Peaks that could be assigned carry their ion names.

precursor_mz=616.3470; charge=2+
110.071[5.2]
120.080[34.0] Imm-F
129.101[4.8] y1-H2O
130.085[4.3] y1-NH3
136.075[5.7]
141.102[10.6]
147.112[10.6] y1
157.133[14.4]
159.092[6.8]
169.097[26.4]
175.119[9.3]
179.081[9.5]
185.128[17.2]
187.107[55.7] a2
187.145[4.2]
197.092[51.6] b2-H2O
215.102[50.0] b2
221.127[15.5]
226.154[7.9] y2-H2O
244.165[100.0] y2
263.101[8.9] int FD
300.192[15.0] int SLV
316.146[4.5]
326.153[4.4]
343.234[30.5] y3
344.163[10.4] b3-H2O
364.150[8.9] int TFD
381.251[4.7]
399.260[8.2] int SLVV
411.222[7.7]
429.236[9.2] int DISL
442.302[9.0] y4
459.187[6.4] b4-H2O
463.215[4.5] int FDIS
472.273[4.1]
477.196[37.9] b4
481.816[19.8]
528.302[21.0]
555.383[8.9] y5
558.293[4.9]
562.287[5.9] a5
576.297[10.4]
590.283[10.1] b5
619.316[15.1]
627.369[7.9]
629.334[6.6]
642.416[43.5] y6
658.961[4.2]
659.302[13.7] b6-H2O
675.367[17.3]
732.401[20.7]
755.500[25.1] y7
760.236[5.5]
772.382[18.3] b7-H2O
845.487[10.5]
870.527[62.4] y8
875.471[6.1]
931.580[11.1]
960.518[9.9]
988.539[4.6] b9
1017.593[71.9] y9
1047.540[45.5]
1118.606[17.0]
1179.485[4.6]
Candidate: (ac)-ATFDISLVVPK [almost certain]
Theoretical neutral mass: 1230.6860 Da
Share of listed intensity explained: 65%
Neutral mass: 1230.679 Da

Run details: The analysed material came from Homo sapiens. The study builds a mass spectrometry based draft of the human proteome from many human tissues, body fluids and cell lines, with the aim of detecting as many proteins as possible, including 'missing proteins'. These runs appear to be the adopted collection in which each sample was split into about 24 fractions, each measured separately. Cleavage enzyme: trypsin. The technique used to fragment the peptides was HCD.